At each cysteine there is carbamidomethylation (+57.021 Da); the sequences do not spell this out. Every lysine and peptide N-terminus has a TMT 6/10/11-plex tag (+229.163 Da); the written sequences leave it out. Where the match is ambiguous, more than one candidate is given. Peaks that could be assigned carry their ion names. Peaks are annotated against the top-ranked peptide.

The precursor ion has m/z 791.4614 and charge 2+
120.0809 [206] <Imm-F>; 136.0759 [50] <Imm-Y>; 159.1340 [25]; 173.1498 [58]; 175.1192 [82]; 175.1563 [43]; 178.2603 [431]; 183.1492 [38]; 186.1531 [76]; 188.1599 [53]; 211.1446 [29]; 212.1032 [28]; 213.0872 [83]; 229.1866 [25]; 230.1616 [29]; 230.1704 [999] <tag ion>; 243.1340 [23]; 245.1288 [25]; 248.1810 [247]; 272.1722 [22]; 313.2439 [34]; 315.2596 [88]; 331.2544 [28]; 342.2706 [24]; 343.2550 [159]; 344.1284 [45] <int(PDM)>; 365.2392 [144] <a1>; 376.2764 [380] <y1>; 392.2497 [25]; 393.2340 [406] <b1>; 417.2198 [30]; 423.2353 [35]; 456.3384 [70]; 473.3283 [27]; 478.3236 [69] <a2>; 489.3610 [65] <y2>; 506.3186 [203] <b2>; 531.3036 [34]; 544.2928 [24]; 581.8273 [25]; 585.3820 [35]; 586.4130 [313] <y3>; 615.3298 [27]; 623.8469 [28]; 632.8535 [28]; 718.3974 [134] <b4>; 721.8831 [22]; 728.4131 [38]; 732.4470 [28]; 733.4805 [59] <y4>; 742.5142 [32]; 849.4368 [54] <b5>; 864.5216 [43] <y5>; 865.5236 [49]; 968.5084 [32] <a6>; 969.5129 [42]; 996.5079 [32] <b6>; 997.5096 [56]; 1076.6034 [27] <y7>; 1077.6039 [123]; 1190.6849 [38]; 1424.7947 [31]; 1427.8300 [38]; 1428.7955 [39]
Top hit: YLPDMFPIK (99%)
Mods: only the fixed ones
Molecular formula: C71[13C]8H122N12[15N]2O17S
Theoretical neutral mass: 1580.9042 Da
Precursor error: +2.5 ppm
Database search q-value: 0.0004
Protein match: Scavenger receptor class B member 1 (SCARB1, Q60417)
Location: 194-202
Species: Cricetulus griseus

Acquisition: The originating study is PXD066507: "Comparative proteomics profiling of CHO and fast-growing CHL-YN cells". Source organism: Cricetulus griseus. Experimental condition: tmt channels: CHO-K1-IgG cells, CHL-YN-IgG cells, lung tissue (triplicates); fraction: 24. Proteolytic enzyme: trypsin. The spectra come from Orbitrap Fusion Lumos, and fragmentation was by HCD.